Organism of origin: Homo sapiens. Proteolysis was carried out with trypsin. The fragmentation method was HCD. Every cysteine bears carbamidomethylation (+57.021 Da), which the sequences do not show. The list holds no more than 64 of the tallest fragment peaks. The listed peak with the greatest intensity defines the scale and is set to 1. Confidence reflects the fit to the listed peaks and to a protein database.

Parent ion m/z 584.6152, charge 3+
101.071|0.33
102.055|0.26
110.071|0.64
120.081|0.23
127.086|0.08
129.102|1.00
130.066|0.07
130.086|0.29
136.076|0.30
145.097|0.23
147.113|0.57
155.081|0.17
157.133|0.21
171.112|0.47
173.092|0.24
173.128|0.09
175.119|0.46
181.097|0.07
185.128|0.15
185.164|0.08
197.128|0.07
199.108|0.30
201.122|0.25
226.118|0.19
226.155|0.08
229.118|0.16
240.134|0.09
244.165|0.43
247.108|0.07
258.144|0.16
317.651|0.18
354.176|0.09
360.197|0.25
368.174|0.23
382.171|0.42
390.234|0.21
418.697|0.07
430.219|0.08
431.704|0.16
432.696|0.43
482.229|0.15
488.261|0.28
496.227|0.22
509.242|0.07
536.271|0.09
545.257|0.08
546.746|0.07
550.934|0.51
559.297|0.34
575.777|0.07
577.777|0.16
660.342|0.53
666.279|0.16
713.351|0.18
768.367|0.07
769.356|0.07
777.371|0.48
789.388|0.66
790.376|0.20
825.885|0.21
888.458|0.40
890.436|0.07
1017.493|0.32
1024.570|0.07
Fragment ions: [(175.12, "y1"), (360.20, "y3"), (488.26, "y4"), (559.30, "y5"), (660.34, "y6"), (789.39, "y7"), (888.46, "y8"), (1017.49, "y9"), (509.24, "y9^2"), (577.78, "y10^2"), (777.37, "y14^2"), (825.89, "y15^2"), (550.93, "y15^3"), (199.11, "b2"), (368.17, "b7^2"), (432.70, "b8^2"), (482.23, "b9^2"), (546.75, "b10^2"), (768.37, "y14-H2O^2"), (181.10, "b2-H2O"), (171.11, "a2"), (127.09, "PG-CO internal"), (145.10, "TA-CO internal"), (155.08, "PG internal"), (173.09, "TA internal"), (201.12, "N(deam)L-CO internal"), (229.12, "N(deam)L internal"), (101.07, "immonium Q"), (102.06, "immonium E"), (110.07, "immonium H")]
Hits:
- TPGNN(deam)LHEVETAQGQR (weak)
- TPGN(deam)NLHEVETAQGQR (weak)
From protein: Probable RNA-binding protein EIF1AD (EIF1AD, Q8N9N8); Protein positions: 33-48; Organism: Homo sapiens; Precursor neutral mass: 1750.824 Da